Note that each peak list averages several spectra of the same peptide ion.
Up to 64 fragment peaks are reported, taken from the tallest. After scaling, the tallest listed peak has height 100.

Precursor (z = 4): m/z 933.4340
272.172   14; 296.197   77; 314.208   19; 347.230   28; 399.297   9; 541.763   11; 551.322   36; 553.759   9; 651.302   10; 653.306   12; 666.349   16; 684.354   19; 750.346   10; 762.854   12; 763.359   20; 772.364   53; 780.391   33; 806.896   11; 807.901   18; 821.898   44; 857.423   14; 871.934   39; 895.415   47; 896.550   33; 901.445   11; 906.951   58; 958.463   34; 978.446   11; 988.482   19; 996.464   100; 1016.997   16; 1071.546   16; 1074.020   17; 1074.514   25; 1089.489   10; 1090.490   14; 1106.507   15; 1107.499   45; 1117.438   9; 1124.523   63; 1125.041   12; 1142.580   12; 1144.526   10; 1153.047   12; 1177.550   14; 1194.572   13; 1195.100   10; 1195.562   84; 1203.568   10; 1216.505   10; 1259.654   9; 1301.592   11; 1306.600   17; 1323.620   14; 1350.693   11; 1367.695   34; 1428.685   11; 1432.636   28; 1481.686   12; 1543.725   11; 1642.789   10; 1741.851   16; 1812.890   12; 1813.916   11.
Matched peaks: {"347.230": "y3 +LSK", "551.322": "y5 +GF", "666.349": "y6 +D", "780.391": "y7 +N", "895.415": "y8 +D", "996.464": "y9 +T", "1124.523": "y10 +Q", "1195.562": "y11 +A", "1177.550": "y33³⁺", "314.208": "b3 +VTL", "1071.546": "b10", "1428.685": "b13 +HGY", "1543.725": "b14 +D", "772.364": "b14²⁺", "1642.789": "b15 +V", "821.898": "b15²⁺", "1741.851": "b16 +V", "1812.890": "b17 +A", "906.951": "b17²⁺", "988.482": "b18²⁺ +Y", "1016.997": "b19²⁺ +G", "1074.514": "b20²⁺ +N[+0.9840]", "1125.041": "b21²⁺ +T", "750.346": "b21³⁺", "763.359": "y7-NH3", "978.446": "y9-H2O", "1106.507": "y10-H2O", "1107.499": "y10-NH3", "553.759": "y10-H2O²⁺", "1306.600": "y12-H2O", "296.197": "b3-H2O", "1144.526": "b22-H2O²⁺", "1813.916": "b17 iso1"}
Ranked matches:
1. VTLLGDYAHTHGYDVVAYGN[+0.9840]TGTQ[+0.9840]AQTDNDGFLSK - very high
Modified residues: deamidation on N20 and deamidation on Q24; Formula: C163H240N42O59; Monoisotopic mass: 3729.7071 Da; Matched intensity: 67%; Bond coverage: 20 of 34

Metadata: Species sampled: Escherichia coli. Fragmentation method: HCD.